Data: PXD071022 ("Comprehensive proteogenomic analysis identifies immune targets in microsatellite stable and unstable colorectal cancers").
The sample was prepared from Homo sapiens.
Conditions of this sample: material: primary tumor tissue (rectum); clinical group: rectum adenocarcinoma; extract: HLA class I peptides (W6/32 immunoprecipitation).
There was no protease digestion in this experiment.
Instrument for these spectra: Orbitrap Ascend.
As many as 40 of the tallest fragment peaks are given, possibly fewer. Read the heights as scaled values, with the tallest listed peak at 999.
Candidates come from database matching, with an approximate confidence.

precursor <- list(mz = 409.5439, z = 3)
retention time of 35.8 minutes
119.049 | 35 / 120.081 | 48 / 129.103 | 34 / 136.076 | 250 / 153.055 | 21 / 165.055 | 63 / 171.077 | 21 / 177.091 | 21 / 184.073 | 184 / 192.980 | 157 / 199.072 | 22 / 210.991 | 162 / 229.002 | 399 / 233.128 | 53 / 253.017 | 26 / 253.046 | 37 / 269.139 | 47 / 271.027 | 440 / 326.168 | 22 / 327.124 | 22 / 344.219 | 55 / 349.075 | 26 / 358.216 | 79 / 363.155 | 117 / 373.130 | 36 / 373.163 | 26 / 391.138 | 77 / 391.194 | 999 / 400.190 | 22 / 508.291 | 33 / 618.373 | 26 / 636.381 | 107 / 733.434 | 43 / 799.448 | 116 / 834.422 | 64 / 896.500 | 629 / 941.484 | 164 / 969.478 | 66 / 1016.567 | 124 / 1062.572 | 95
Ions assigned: 508.29: y4 | 636.38: y5 | 799.45: y6 | 896.50: y7 | 199.07: b2-NH3 | 136.08: imm. Y
Candidates:
* NTDPYKRAVY [0.90]
Modified residues: none | Matched intensity: 23% | Bond coverage: 4 of 9 | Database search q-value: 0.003 | Organism: Homo sapiens | Order not fixed by the main ion series: N1-D3, R7-Y10